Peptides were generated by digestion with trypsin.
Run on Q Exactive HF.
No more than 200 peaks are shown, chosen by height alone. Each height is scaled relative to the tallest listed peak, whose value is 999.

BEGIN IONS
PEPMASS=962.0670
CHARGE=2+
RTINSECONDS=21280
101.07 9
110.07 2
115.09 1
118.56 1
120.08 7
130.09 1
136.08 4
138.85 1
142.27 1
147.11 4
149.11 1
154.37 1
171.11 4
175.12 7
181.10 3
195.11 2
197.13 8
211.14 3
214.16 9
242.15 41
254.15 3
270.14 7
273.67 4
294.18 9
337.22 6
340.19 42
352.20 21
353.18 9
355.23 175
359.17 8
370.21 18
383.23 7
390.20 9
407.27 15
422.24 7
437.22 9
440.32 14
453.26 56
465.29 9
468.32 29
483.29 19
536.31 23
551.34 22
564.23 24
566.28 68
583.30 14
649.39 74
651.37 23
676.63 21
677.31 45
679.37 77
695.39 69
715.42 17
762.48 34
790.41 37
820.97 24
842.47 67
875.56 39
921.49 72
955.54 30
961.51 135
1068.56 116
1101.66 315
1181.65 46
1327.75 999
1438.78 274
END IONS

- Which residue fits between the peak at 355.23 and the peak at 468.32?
  The match is leucine or isoleucine (L/I): gap 113.09, residue mass 113.08.

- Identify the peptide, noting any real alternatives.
  LLQIQPEPEIILEFIK (99%)

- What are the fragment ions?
  147.11 y1
407.27 y3
536.31 y4
649.39 y5
762.48 y6
875.56 y7
1101.66 y9
551.34 y9^2
1327.75 y11
355.23 b3
468.32 b4
130.09 y1-17
1438.78 y12-17
337.22 b3-18
440.32 a4
214.16 int LQ-28
242.15 int LQ
340.19 int PEI
370.21 int QIQ
390.20 int LEF
483.29 int LQIQ
566.28 int PEPEI
679.37 int PEPEII
695.39 int PEIILE
101.07 Imm-Q
120.08 Imm-F

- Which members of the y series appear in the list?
  y1, y3, y4, y5, y6, y7, y9 and y11.

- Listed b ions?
  b3 and b4.